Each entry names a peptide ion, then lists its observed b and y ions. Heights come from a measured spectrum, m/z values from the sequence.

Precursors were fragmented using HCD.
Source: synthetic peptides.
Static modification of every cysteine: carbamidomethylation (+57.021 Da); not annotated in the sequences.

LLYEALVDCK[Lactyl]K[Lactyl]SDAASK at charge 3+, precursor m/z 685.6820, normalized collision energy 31
147.113 354 y1
227.175 620 b2
234.145 386 y2
246.127 20 y5++
305.182 277 y3
376.219 305 y4
389.701 97 y7++
390.239 92 b3
489.759 190 y8++
491.246 240 y5
519.281 114 b4
578.278 999 y6
590.318 362 b5
703.403 240 b6
778.394 809 y7
782.900 8 b12++
802.471 139 b7
833.404 16 y14++
911.451 5 b15++
914.935 10 y15++
917.498 32 b8
954.967 28 b16++
978.510 217 y8
1253.568 28 y10
1465.720 11 y12
1564.793 3 b12

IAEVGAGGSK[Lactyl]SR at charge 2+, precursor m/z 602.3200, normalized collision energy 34
175.119 69 y1
185.128 354 b2
262.151 43 y2
314.171 327 b3
332.175 11 y6++
367.693 11 y7++
396.204 5 y8++
413.239 18 b4
445.738 9 y9++
462.267 41 y3
470.261 12 b5
510.259 49 y10++
541.298 9 b6
549.299 35 y4
606.321 112 y5
663.342 417 y6
734.379 198 y7
791.401 999 y8
890.469 341 y9
1019.512 206 y10
1090.549 99 y11

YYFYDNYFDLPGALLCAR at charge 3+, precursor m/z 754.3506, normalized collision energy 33
175.119 87 y1
246.156 24 y2
327.134 145 b2
406.187 121 y3
429.237 383 y8++
474.202 75 b3
519.271 229 y4
632.355 152 y5
637.266 17 b4
703.392 134 y6
752.293 27 b5
760.413 485 y7
857.466 999 y8
866.336 53 b6
970.550 52 y9
1029.399 59 b7
1085.577 62 y10
1232.646 33 y11
1291.494 22 b9

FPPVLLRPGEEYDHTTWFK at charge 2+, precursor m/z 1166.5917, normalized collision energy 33
147.113 179 y1
245.128 608 b2
294.181 999 y2
342.181 156 b3
441.250 213 b4
480.261 655 y3
554.334 147 b5
581.308 643 y4
667.418 151 b6
682.356 322 y5
819.415 519 y6
823.519 571 b7
825.917 177 b14++
876.441 184 b15++
926.965 157 b16++
946.471 97 y15++
1093.539 525 b18++
1106.636 160 b10
1235.678 184 b11
1513.769 815 b13
1650.828 138 b14

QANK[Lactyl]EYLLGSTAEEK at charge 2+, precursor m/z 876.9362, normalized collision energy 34
147.113 158 y1
200.103 165 b2
276.155 230 y2
314.146 269 b3
361.172 19 y7++
405.198 157 y3
474.256 208 y9++
476.235 222 y4
514.262 81 b4
577.283 249 y5
643.305 35 b5
664.315 211 y6
720.367 41 y12++
721.336 999 y7
806.368 44 b6
834.420 653 y8
947.504 451 y9
1032.536 28 b8
1110.568 632 y10
1176.589 36 b10
1239.610 339 y11
1439.726 92 y12
1553.769 101 y13
1624.807 29 y14

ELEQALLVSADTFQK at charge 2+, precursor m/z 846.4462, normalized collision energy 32
147.113 563 y1
243.134 616 b2
275.171 999 y2
372.177 309 b3
422.240 282 y3
448.230 15 y8++
523.287 304 y4
571.272 157 b5
638.314 39 y5
684.356 86 b6
709.352 194 y6
725.383 45 y13++
796.384 946 y7
797.440 93 b7
895.452 463 y8
983.541 112 b9
1008.536 247 y9
1054.578 66 b10
1121.620 29 y10
1320.716 33 y12
1449.758 32 y13

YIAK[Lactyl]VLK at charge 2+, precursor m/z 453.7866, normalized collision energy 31
147.113 223 y1
260.197 114 y2
277.155 98 b2
315.713 10 y5++
324.192 3 b5++
348.192 17 b3
359.265 161 y3
372.255 24 y6++
548.308 13 b4
559.381 82 y4
630.419 999 y5
743.503 195 y6
760.460 14 b6

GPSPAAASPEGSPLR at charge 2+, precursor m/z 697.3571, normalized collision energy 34
155.081 232 b2
175.119 189 y1
242.114 166 b3
339.166 56 b4
378.206 41 y7++
385.256 77 y3
410.203 66 b5
421.722 28 y8++
472.288 27 y4
481.241 69 b6
529.309 170 y5
552.278 55 b7
576.804 488 y12++
639.310 36 b8
658.352 28 y6
755.405 999 y7
842.437 741 y8
913.474 751 y9
984.511 723 y10
1055.548 427 y11
1152.601 488 y12
1239.633 352 y13

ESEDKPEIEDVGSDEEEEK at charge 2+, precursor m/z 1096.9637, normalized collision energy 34
147.113 164 y1
276.155 205 y2
405.198 154 y3
461.151 176 b4
663.283 174 y5
865.342 163 y7
866.892 170 y15++
922.364 604 y8
1021.432 393 y9
1136.459 307 y10
1265.502 230 y11
1378.586 184 y12
1604.681 999 y14

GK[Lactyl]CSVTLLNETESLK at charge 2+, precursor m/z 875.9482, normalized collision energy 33
147.113 270 y1
258.145 999 b2
260.197 88 y2
347.229 266 y3
418.175 83 b3
476.271 155 y4
505.208 99 b4
577.319 301 y5
706.362 169 y6
820.405 480 y7
933.489 549 y8
1046.573 344 y9
1147.620 916 y10
1246.689 200 y11
1333.721 295 y12

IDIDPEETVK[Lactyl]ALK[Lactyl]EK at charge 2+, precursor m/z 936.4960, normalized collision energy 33
147.113 87 y1
229.118 999 b2
276.155 167 y2
342.202 114 b3
457.229 235 b4
476.271 538 y3
589.356 290 y4
660.393 601 y5
683.325 22 b6
708.385 366 y11++
812.367 39 b7
860.509 675 y6
913.415 20 b8
959.577 333 y7
1012.483 17 b9
1060.625 520 y8
1189.667 391 y9
1283.637 20 b11
1318.710 182 y10
1415.763 897 y11
1530.790 203 y12
1643.874 21 y13

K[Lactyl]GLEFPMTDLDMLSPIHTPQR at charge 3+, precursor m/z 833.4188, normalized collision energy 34
175.119 214 y1
258.145 690 b2
319.672 44 y5++
371.229 859 b3
372.700 38 b6++
400.230 508 y3
424.741 110 y7++
468.257 54 y8++
500.271 261 b4
501.278 432 y4
590.319 47 y10++
638.337 310 y5
647.340 144 b5
704.374 51 y12++
812.412 110 y14++
848.474 842 y7
877.932 59 y15++
926.458 312 y16++
935.506 999 y8
999.992 125 y17++
1048.590 354 y9
1091.508 47 b9
1162.569 36 b20++
1179.630 301 y10
1294.657 326 y11
1319.619 50 b11
1407.741 173 y12
1522.768 159 y13
1623.816 143 y14
1754.856 77 y15
1851.909 47 y16